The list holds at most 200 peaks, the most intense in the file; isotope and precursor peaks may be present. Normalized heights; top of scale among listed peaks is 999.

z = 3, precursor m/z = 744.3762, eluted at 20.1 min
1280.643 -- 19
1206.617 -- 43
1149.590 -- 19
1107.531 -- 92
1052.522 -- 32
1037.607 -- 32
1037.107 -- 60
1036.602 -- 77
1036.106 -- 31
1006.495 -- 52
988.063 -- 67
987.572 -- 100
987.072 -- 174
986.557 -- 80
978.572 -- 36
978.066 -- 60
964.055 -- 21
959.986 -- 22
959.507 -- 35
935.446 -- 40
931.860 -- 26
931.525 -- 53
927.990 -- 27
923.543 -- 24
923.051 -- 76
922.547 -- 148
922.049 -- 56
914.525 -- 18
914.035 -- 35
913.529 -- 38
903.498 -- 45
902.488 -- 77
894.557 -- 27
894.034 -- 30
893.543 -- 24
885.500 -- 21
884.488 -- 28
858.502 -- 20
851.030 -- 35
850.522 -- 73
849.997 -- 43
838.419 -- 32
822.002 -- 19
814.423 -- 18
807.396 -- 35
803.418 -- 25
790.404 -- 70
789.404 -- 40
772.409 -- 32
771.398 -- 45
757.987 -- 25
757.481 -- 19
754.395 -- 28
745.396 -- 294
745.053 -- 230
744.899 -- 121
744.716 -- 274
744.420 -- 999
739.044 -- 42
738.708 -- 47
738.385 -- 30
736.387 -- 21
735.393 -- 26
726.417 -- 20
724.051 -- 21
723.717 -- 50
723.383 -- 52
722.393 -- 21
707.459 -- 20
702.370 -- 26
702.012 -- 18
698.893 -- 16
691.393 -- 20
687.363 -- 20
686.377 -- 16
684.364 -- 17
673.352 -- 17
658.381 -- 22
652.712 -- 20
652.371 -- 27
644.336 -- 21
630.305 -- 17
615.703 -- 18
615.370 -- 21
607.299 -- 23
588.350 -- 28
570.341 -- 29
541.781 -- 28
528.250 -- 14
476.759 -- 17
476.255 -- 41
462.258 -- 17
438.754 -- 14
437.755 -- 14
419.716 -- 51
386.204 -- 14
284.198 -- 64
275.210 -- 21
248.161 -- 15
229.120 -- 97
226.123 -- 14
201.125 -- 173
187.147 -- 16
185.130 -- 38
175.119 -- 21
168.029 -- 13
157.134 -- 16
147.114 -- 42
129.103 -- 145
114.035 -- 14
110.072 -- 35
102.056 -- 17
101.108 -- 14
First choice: SGIGRETHLMMLDHYSQKK (0.90)
Modified residues: none
Error: +3.6 ppm
Explained intensity: 11%
Bonds covered: 6 of 18
Source protein: Aldehyde dehydrogenase B (DEACI_0771, A0A8S0WW96)
Protein positions: 459-477
Species: Acididesulfobacillus acetoxydans
Annotation:
* 147.114 = y1 +K
* 275.210 = y2 +K
* 1149.590 = y9
* 1280.643 = y10 +M
* 838.419 = b8
* 419.716 = b8^2+
* 476.255 = b9^2+ +L
* 541.781 = b10^2+ +M
* 607.299 = b11^2+ +M
* 129.103 = y1-H2O
* 807.396 = y13-H2O^2+
* 738.385 = precursor-H2O^3+
* 738.708 = precursor-NH3^3+
* 101.108 = imm K
* 102.056 = imm E
* 110.072 = imm H
* 476.759 = b9^2+ isotope
* 739.044 = precursor-NH3^3+ isotope

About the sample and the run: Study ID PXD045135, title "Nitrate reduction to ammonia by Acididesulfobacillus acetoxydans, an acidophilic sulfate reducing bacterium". organism=Acididesulfobacillus acetoxydans. Recorded for this sample: strain: DSM 29876; material: cells; medium: anoxic basal medium with glycerol and yeast extract; time: mid-exponential phase; treatment: sulfate as electron acceptor (20 mM sulfate). The proteins underwent trypsin digestion. These are HCD spectra acquired on Orbitrap Exploris 480.